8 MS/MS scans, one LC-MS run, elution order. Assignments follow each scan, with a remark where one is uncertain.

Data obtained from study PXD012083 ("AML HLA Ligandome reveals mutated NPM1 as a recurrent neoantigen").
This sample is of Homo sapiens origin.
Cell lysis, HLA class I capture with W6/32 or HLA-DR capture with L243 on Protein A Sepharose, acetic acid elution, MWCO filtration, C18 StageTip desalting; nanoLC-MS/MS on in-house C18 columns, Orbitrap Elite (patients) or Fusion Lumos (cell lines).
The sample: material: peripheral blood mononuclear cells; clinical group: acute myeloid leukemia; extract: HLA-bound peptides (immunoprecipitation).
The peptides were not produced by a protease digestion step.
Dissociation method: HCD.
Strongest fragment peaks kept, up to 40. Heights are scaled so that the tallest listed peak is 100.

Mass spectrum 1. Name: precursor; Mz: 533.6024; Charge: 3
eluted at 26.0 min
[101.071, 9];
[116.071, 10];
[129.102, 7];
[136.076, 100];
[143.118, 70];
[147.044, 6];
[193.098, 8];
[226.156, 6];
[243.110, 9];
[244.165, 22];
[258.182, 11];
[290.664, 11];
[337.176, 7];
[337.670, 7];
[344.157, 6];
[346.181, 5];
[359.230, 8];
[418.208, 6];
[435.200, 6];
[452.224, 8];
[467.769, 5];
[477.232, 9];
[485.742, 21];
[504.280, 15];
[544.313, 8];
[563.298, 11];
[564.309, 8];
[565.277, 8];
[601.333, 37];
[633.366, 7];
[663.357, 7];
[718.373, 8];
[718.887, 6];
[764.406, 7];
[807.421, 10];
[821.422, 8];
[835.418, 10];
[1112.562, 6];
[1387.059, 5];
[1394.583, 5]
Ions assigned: 116.07 (y1 +P) | 764.41 (y9) | 821.42 (y10 +G) | 835.42 (b8) | 101.07 (a1)
Putative peptide: QQQPAQPGPAASPAGPP - possible, 60%

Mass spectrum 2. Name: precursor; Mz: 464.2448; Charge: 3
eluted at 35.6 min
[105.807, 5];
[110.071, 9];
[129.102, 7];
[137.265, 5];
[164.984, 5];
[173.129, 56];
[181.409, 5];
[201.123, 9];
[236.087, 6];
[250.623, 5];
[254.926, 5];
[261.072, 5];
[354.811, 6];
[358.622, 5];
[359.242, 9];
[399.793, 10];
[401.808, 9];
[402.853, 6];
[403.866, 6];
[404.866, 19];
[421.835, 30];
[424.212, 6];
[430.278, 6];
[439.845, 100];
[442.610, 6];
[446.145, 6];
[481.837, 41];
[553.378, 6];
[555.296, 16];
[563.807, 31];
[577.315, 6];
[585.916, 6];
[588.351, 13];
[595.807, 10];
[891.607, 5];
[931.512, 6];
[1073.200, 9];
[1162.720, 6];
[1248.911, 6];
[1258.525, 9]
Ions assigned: 359.24 (y3 +RLA) | 430.28 (y4 +A) | 588.35 (y6 +GT) | 595.81 (y11++) | 201.12 (b2 +SL) | 563.81 (y11-CH4SO++) | 173.13 (a2)
Putative peptide: SLGRM[Oxidation]NQGTARLA - probable, 90%
Matched intensity: 26%

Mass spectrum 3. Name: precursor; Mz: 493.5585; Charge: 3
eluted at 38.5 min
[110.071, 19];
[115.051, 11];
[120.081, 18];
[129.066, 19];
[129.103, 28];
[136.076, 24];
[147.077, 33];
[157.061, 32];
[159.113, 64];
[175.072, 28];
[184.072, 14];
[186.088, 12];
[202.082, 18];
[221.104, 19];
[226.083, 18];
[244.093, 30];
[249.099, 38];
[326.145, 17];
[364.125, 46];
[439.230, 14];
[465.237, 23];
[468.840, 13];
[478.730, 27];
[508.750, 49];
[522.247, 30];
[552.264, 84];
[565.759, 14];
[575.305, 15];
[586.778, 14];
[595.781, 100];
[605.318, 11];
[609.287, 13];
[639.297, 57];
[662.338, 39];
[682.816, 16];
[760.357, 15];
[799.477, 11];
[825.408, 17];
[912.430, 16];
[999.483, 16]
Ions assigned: 465.24 (y8++) | 508.75 (y9++ +S) | 552.26 (y10++ +S) | 595.78 (y11++ +S) | 639.30 (y12++ +S) | 682.82 (y13++ +S) | 115.05 (b2 +GG) | 202.08 (b3 +S) | 605.32 (y5-NH3) | 662.34 (y6-NH3) | 825.41 (y7-NH3) | 912.43 (y8-NH3) | 586.78 (y11-H2O++) | 184.07 (b3-H2O) | 147.08 (internal SS-CO) | 157.06 (internal SS-H2O) | 175.07 (internal SS) | 120.08 (immonium F) | 136.08 (immonium Y)
Putative peptide: GGSSSSSSYGSGRRF - probable, 90%
Matched intensity: 56%

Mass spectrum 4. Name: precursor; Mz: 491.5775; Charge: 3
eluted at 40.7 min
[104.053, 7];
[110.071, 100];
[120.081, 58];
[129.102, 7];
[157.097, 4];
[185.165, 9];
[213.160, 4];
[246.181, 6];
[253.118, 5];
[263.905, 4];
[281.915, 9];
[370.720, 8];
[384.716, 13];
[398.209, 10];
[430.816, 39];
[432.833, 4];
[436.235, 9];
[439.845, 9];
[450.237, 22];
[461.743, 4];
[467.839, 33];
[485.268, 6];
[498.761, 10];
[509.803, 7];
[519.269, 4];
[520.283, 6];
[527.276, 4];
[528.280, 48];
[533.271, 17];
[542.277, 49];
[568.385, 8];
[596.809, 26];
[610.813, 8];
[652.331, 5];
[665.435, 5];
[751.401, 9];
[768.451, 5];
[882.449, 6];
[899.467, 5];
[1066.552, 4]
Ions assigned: 253.12 (y2 +FS) | 384.72 (b7++) | 899.47 (b8 +M) | 450.24 (b8++) | 498.76 (b9++ +P) | 542.28 (b10++ +S) | 610.81 (b11++ +H) | 652.33 (b6-NH3) | 751.40 (b7-NH3) | 882.45 (b8-NH3) | 533.27 (b10-H2O++) | 129.10 (internal GV-CO) | 157.10 (internal GV) | 104.05 (immonium M) | 110.07 (immonium H) | 120.08 (immonium F)
Putative peptide: GRQRNGVMPSHFS - probable, 90%
Matched intensity: 54%

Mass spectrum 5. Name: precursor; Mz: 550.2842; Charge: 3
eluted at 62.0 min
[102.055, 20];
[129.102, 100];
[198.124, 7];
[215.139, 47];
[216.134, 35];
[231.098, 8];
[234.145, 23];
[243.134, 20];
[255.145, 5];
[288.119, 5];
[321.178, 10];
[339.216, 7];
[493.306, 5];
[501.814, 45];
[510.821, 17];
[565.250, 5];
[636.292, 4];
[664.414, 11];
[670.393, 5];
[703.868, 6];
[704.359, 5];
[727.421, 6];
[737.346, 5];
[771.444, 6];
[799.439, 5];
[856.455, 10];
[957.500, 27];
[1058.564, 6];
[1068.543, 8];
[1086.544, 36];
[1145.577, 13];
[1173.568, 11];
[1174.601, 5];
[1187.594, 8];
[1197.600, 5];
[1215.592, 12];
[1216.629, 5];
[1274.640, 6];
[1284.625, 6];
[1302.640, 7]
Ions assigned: 231.10 (y2 +PD) | 288.12 (y3 +G) | 703.87 (y15++) | 243.13 (b2 +LE) | 215.14 (a2) | 102.06 (immonium E)
Putative peptide: LEHLSPGLALGAMAGPD - possible, 45%

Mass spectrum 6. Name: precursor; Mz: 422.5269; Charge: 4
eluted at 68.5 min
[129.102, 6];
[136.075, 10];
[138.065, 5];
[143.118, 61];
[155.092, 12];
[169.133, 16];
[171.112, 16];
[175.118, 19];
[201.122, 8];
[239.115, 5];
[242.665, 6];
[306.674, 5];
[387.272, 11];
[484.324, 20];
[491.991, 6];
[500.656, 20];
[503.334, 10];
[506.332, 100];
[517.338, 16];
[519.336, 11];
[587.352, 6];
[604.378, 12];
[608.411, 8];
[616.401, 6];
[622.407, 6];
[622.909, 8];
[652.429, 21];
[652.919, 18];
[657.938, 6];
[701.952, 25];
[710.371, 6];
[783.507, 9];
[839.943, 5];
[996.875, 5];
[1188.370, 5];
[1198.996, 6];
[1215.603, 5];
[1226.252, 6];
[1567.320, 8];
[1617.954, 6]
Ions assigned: 175.12 (y1 +R) | 387.27 (y3 +LV) | 484.32 (y4 +P) | 242.67 (y4++) | 783.51 (y7 +VTV) | 506.33 (y13+++) | 171.11 (b2 +AV) | 701.95 (y12-NH3++) | 143.12 (a2) | 201.12 (internal VT)
Putative peptide: AVPVKRPRVTVPLVR - probable, 90%
Matched intensity: 51%

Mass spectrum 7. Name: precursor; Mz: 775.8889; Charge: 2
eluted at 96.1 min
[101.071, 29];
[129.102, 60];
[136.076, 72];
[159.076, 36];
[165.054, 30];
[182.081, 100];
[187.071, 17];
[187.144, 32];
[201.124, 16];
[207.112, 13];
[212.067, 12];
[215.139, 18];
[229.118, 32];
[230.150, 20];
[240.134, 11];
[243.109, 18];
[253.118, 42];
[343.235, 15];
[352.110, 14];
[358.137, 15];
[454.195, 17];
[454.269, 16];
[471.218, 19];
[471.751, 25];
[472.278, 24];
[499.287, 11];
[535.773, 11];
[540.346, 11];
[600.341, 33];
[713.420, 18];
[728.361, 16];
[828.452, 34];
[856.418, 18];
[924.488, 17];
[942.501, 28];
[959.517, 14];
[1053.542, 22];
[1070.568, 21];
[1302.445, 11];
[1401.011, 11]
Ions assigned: 182.08 (y1 +Y) | 253.12 (y2 +A) | 215.14 (b2 +LT) | 343.24 (b3 +K) | 472.28 (b4 +E) | 600.34 (b5 +Q) | 713.42 (b6 +L) | 828.45 (b7 +D) | 942.50 (b8 +N) | 471.75 (b8++) | 1070.57 (b9 +Q) | 535.77 (b9++) | 454.27 (b4-H2O) | 924.49 (b8-H2O) | 187.14 (a2) | 159.08 (internal DA-CO) | 187.07 (internal DA) | 201.12 (internal LD-CO) | 229.12 (internal LD) | 230.15 (internal TK) | 243.11 (internal NQ) | 358.14 (internal DNQ) | 471.22 (internal QLDN) | 499.29 (internal KEQL) | 101.07 (immonium Q) | 136.08 (immonium Y)
Putative peptide: LTKEQLDNQLDAY - confident, 99%
Matched intensity: 73%

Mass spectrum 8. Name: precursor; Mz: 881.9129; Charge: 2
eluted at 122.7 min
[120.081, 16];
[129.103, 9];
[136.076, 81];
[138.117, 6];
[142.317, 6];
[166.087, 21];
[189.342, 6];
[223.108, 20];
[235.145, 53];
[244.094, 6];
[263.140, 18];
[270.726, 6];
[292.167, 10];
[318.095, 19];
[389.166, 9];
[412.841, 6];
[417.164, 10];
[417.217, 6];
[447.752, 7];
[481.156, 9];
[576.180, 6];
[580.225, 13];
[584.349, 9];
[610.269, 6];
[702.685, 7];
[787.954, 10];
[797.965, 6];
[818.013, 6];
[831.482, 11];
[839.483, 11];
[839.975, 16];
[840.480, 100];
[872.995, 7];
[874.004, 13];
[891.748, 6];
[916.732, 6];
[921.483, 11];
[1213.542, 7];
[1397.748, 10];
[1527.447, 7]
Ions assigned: 166.09 (y1 +F) | 223.11 (y2 +G) | 263.14 (b2 +VY) | 580.23 (b5 +SDD) | 1213.54 (b10) | 235.15 (a2) | 244.09 (internal EN) | 292.17 (internal YK) | 318.10 (internal SDD) | 417.16 (internal SDDV) | 481.16 (internal YSDD) | 120.08 (immonium F) | 136.08 (immonium Y)
Putative peptide: VYSDDVYKENLVDGF - probable, 90%
Matched intensity: 48%